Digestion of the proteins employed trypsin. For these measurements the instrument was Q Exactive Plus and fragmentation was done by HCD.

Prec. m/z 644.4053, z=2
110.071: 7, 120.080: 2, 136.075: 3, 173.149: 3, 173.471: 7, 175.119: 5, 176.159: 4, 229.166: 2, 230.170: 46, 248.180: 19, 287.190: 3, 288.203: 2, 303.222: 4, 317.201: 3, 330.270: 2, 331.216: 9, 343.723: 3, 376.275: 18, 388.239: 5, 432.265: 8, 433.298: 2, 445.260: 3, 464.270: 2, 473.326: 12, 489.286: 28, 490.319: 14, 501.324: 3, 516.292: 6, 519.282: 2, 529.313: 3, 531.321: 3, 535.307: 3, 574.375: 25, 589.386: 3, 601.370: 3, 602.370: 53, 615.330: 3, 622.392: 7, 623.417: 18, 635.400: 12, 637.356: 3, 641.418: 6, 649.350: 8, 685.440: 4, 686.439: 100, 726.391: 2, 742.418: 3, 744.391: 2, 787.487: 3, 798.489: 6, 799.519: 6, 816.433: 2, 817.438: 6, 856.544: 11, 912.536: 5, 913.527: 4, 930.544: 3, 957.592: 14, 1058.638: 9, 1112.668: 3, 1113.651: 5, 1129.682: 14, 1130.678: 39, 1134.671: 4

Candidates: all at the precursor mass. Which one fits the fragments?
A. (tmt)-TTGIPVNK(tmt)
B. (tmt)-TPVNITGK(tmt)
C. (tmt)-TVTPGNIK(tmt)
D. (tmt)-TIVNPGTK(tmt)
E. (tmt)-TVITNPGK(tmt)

(tmt)-TTGIPVNK(tmt), candidate A.

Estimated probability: 0.99
Labelled peaks:
686.439: y4+
602.370: b4+
230.170: whole tag
489.286: b3+
574.375: a4+
376.275: y1+
957.592: y7+
490.319: y2+
635.400: precursor-H2O++
856.544: y6+
331.216: b1+
432.265: b2+
798.489: b6+
799.519: y5+
912.536: b7+
303.222: a1+
589.386: y3+
343.723: y4++
Apparently also in the isolation window: (tmt)-SFANPAPK(tmt) (2+, m/z 645.38): b2+ 464.270, y2+ 473.326, b3+ 535.307, y4+ 641.418, b4+ 649.350, b6+ 817.438